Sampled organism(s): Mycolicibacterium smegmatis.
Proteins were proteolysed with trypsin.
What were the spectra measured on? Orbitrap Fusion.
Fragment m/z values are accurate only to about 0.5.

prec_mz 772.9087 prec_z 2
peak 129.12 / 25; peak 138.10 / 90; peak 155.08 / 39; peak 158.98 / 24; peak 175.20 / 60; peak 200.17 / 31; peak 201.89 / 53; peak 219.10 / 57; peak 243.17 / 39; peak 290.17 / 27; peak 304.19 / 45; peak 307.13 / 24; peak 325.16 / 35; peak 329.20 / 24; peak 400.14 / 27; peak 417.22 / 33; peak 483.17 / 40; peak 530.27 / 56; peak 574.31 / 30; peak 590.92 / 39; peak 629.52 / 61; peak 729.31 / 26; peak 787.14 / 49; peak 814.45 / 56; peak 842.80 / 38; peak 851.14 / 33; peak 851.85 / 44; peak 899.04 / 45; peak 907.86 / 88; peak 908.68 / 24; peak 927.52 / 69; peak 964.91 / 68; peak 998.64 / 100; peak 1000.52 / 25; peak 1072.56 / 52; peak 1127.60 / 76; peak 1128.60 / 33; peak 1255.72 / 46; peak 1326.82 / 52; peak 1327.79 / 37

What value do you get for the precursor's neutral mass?
Neutral mass = 2 × (m/z − 1.00728) = 1543.803 Da.

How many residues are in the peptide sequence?
Residue count: 14.

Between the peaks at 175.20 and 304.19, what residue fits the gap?
Gap: 128.99 | Match: glutamate (E) | Residue mass: 129.04

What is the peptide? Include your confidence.
1. AM(+15.99)AQEAINAVLIER, 99%

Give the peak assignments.
y1 (175.20); b2 (219.10); b3 (290.17); y2 (304.19); b4-H2O (400.14); y3 (417.22); y4 (530.27); y5 (629.52); y7 (814.45); y8 (927.52); y9 (998.64); y10 (1127.60); y11 (1255.72); y12 (1326.82); y12 M+1 (1327.79)

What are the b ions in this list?
b2 and b3.

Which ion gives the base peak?
The peak at m/z 998.64 is the ion y9, which here means the last 9 residues (AINAVLIER), charge 1+.

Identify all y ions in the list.
y1, y2, y3, y4, y5, y7, y8, y9, y10, y11 and y12.

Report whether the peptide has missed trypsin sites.
None.